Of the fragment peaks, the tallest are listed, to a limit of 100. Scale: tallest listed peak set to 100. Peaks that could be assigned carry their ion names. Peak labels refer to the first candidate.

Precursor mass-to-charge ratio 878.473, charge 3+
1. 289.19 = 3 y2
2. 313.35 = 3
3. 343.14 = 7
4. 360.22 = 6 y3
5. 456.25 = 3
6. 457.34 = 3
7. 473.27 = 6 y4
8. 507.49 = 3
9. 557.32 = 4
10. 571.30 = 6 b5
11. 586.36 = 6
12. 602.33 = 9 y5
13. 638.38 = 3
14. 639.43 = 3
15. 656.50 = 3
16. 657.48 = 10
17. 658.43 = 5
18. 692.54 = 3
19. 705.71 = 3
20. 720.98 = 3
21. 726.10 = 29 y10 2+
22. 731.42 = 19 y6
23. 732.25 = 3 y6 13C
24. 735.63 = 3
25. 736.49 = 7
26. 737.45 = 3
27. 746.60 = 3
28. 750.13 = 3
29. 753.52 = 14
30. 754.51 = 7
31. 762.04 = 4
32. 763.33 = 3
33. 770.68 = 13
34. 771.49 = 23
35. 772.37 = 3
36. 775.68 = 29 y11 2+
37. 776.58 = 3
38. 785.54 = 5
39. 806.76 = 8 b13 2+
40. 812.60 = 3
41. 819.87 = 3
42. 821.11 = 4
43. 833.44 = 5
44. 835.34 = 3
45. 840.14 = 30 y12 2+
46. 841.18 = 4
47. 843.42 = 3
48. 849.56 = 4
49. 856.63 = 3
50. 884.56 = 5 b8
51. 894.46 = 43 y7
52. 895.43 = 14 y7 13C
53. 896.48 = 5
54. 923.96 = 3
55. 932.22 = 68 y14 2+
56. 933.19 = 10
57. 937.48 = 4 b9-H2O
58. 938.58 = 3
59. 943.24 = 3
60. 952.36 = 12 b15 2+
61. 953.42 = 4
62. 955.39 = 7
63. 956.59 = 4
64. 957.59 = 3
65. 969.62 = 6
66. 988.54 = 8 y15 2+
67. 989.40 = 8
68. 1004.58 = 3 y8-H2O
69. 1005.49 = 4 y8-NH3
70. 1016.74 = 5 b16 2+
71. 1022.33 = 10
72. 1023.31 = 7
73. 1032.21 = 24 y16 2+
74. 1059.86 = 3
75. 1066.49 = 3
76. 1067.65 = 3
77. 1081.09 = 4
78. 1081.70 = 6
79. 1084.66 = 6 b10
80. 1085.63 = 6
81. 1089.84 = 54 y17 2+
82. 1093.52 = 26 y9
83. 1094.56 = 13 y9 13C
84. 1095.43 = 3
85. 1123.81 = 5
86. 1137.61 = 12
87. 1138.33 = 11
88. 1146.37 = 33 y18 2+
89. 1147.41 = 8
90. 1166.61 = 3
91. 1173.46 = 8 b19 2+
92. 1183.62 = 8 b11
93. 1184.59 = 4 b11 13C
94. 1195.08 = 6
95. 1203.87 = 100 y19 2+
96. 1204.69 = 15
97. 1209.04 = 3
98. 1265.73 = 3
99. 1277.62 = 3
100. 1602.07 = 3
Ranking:
- NLDLDSIIAEVK(+229.16)AQYEEIANR	firm, 99%
PTMs: a TMT 6/10/11-plex tag on K12
Chemical formula: C112[13C]4H190N29[15N]O39
Calculated monoisotopic mass: 2632.3911 Da
Share of listed intensity explained: 63%
Species: Homo sapiens
Precursor neutral mass: 2632.397 Da

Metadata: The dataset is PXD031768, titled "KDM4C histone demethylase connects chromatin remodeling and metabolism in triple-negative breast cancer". The origin of the sample is Homo sapiens. Recorded for this sample: extract: KDM4C chromatin immunoprecipitation (RIME). Digestion enzyme: trypsin. Fragmentation: CID; instrument: LTQ Orbitrap Velos. Low-resolution MS/MS; allow 0.5 m/z on fragment masses.